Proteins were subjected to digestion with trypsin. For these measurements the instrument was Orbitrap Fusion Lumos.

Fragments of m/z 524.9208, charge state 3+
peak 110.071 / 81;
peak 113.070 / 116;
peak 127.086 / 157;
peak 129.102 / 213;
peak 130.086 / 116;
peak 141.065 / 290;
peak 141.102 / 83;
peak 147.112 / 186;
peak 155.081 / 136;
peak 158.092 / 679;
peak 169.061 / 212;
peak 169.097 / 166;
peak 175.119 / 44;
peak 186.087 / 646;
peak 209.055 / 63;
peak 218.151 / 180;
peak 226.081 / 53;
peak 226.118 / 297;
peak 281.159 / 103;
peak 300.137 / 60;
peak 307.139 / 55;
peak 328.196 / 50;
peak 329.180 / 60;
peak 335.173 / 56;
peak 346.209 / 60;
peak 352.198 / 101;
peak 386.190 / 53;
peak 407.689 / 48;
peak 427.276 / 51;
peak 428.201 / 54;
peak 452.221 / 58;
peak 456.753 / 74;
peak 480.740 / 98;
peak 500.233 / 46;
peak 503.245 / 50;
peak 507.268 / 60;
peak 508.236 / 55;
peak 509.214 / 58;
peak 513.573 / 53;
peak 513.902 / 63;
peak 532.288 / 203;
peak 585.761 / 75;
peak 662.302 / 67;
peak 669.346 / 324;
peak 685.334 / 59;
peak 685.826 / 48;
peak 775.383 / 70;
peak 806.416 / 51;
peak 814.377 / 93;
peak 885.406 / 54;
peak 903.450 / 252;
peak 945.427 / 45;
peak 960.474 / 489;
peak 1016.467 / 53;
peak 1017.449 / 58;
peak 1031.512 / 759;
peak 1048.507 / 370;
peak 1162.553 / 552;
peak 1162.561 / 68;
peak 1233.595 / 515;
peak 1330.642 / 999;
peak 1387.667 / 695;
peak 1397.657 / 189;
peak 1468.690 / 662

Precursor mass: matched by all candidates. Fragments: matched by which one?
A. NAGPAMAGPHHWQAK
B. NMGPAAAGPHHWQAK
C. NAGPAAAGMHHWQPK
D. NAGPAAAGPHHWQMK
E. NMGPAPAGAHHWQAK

A (NAGPAMAGPHHWQAK).

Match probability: 99%
Fragment ions: 110.071 -> immonium H | 127.086 -> internal GP-CO | 129.102 -> y1-H2O | 130.086 -> y1-NH3 | 141.102 -> internal PA-CO | 147.112 -> y1 | 155.081 -> internal GP | 158.092 -> a2 | 169.061 -> b2-NH3 | 169.097 -> internal PA | 186.087 -> b2 | 218.151 -> y2 | 226.081 -> b3-NH3 | 226.118 -> internal AGP | 300.137 -> internal PAM | 328.196 -> y3-H2O | 329.180 -> y3-NH3 | 335.173 -> y5 2+ | 346.209 -> y3 | 480.740 -> y8 2+ | 532.288 -> y4 | 669.346 -> y5 | 685.826 -> y13-NH3 2+ | 806.416 -> y6 | 903.450 -> y7 | 960.474 -> y8 | 1031.512 -> y9 | 1162.561 -> y10 | 1233.595 -> y11 | 1330.642 -> y12 | 1387.667 -> y13